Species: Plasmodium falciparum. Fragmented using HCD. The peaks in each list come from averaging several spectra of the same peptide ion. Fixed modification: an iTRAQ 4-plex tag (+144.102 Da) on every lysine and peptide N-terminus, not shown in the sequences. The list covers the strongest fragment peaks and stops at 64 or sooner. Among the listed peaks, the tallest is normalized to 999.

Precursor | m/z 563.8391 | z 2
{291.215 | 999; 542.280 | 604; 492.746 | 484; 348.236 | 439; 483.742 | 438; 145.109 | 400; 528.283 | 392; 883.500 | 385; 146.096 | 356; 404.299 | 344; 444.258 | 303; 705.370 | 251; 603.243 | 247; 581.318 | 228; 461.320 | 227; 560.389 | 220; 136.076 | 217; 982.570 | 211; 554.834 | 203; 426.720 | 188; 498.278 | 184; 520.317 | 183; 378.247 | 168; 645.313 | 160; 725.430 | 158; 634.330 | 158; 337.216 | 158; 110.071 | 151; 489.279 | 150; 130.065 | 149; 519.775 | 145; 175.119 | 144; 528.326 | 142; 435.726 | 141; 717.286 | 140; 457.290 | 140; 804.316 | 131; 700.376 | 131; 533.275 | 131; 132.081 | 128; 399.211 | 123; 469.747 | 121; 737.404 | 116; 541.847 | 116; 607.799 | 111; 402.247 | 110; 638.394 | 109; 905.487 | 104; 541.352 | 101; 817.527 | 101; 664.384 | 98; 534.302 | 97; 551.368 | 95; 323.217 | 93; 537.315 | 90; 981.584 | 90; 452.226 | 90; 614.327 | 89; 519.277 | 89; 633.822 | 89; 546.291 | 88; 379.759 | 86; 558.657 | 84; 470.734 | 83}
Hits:
1. VSASSFIK 0.99
PTMs: only the fixed ones
Theoretical neutral mass: 1125.6637 Da
Share of listed intensity explained: 26%
Order not shown by the fragments: S2-A3
Ion assignments: y1 at 291.215; whole tag at 145.109; y7 at 883.500; y2 at 404.299; b6-18 at 705.370; p-18(2+) at 554.834; y5 at 725.430; b4 at 489.279; b3 at 402.247; y4 at 638.394; y3 at 551.368